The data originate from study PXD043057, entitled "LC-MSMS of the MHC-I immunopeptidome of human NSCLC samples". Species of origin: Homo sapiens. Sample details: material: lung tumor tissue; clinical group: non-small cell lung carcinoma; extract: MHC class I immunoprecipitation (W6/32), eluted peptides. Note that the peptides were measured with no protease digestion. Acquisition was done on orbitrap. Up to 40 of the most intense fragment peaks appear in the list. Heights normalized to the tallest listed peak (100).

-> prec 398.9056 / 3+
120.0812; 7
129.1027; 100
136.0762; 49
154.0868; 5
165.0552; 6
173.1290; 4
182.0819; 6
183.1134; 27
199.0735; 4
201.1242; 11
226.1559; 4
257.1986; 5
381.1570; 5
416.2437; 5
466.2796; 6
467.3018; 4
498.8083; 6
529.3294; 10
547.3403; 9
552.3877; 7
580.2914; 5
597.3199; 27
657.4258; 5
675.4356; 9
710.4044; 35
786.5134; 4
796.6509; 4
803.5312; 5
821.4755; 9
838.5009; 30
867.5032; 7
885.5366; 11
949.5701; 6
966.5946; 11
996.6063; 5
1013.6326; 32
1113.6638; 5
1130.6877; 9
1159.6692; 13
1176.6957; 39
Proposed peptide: EVKKLMRKY, 0.99
PTMs: none | Formula: C54H95N15O13S | Calculated mass: 1193.6954 Da | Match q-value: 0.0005 | From protein: Ras association domain-containing protein 2 (RASSF2, P50749) | Position in protein: 297-305 | Organism: Homo sapiens | Neutral mass: 1193.695 Da | Order taken from the database: E1-V2
Marked peaks: y1+ = 182.0819, y3+ = 466.2796, y4+ = 597.3199, y5+ = 710.4044, y6+ = 838.5009, y7+ = 966.5946, b7+ = 885.5366, b8+ = 1013.6326, y4-NH3+ = 580.2914, y6-NH3+ = 821.4755, y7-NH3+ = 949.5701, b4-H2O+ = 467.3018, b8-NH3+ = 996.6063, b8-NH3++ = 498.8083, a2+ = 201.1242, internal KK = 257.1986, internal MRK = 416.2437, internal KLMR = 529.3294, imm(Y) = 136.0762